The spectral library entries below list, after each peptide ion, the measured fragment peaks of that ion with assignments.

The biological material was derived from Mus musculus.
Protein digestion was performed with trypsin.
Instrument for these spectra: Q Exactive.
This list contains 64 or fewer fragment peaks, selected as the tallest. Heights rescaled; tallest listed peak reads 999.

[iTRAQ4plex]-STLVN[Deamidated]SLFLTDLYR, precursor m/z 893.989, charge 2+
<peaks>
[110.071,83]
[120.081,160] = imm. F
[136.076,190] = imm. Y
[145.108,216] = whole tag
[145.114,47]
[158.092,98] = y1-NH3
[159.091,56]
[175.119,523] = y1
[187.144,44] = internal TL-CO
[201.124,83] = internal SL
[204.087,49]
[204.145,142] = a1
[215.139,44] = internal TL
[232.141,281] = b1
[233.165,81] = internal LF-CO
[249.159,58]
[258.090,102]
[261.160,105] = internal LF
[289.162,83]
[291.215,99]
[292.145,254]
[298.139,88] = internal N[Deamidated]SL-H2O
[305.195,93] = a2
[312.155,58] = internal LTD-H2O
[315.178,195] = b2-H2O
[316.149,65] = internal N[Deamidated]SL
[321.155,190] = y2-NH3
[330.165,89] = internal LTD
[333.189,583] = b2
[338.182,98] = y2
[348.191,105] = internal SLF
[374.252,194]
[400.267,60]
[402.247,357]
[418.278,498] = a3
[428.262,178] = b3-H2O
[434.239,58] = y3-NH3
[446.273,739] = b3
[451.266,814] = y3
[463.218,75] = internal N[Deamidated]SLF
[477.234,43] = internal FLTD
[517.347,87] = a4
[545.342,230] = b4
[566.293,97] = y4
[603.208,264]
[659.340,56]
[660.371,169] = b5
[667.342,74] = y5
[729.392,50] = b6-H2O
[747.400,57] = b6
[780.429,77] = y6
[830.347,366]
[860.485,55] = b7
[927.495,144] = y7
[1040.578,110] = y8
[1109.594,70] = y9-H2O
[1127.608,999] = y9
[1197.615,67]
[1224.618,42] = y10-H2O
[1225.614,150] = y10-NH3
[1242.636,656] = y10
[1341.704,204] = y11
[1642.881,75]
[1643.864,85]
</peaks>
Probability correct: 0.99